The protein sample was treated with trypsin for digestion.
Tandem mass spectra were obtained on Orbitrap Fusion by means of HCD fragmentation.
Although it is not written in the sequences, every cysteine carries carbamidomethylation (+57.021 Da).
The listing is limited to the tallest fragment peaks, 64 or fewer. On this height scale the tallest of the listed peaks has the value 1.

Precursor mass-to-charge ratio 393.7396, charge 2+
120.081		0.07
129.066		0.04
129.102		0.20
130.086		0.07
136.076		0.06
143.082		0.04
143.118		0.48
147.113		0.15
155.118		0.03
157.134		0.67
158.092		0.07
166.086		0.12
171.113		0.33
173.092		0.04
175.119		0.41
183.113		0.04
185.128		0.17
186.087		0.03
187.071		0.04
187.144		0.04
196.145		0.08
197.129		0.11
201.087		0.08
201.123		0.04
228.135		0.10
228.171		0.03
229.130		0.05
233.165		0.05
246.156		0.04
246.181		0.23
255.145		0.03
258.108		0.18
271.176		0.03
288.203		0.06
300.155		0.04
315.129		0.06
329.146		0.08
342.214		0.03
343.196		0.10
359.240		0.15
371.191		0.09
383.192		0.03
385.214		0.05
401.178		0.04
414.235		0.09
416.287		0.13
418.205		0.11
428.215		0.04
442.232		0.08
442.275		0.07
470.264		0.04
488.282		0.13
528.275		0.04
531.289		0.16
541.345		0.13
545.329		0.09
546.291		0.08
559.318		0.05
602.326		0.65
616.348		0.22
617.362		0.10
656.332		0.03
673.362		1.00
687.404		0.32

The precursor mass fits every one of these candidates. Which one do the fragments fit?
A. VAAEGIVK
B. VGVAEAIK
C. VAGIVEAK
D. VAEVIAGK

Candidate A. Matching the b and y ions to the spectrum gives 8 for A, 2 for B, 4 for C and 4 for D.

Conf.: 99%
Fragment matches:
y1-H2O: 129.102
y1-NH3: 130.086
a2: 143.118
y1: 147.113
b2: 171.113
y2-H2O: 228.171
y2: 246.181
int(AEG): 258.108
int(EGI): 300.155
int(AAEG): 329.146
a4: 343.196
b4: 371.191
y4: 416.287
b5: 428.215
y5: 545.329
y7: 687.404